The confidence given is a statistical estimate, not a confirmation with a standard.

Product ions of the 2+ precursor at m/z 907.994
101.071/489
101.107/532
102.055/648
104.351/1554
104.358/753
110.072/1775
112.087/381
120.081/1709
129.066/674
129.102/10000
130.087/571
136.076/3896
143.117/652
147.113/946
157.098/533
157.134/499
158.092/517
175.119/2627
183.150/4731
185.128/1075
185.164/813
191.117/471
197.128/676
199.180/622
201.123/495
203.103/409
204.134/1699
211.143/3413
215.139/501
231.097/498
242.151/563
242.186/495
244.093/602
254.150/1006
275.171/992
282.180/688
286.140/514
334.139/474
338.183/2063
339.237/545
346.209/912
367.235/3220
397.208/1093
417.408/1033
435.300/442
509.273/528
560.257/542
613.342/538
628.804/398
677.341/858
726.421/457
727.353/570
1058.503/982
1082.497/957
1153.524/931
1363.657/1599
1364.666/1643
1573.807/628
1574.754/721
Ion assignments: 147.11 [y1 +K], 204.13 [y2 +G], 275.17 [y3 +A], 346.21 [y4 +A], 509.27 [y5 +Y], 1082.50 [y10], 1153.52 [y11 +A], 1363.66 [y13 +PL], 1573.81 [y15 +PL], 242.19 [b2 +IK], 339.24 [b3 +P], 129.10 [y1-18], 130.09 [y1-17], 435.30 [b4-17], 282.18 [int(PLA)], 397.21 [int(PLAD)], 101.07 [immonium Q], 101.11 [immonium K], 136.08 [immonium Y], 1364.67 [y13 isotope]
Proposed peptide: IKPLPLADMAQQYAAGK (0.99)
Modified residues: none
Molecular formula: C82H135N21O23S
Monoisotopic mass: 1813.9760 Da
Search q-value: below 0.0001
Observed mass: 1813.973 Da

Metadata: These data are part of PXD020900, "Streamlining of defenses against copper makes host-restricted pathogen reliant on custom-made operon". Derived from Bordetella bronchiseptica. Sample conditions: material: cells; medium: Stainer-Scholte medium. The protease used was trypsin. The peptides were measured on Q Exactive.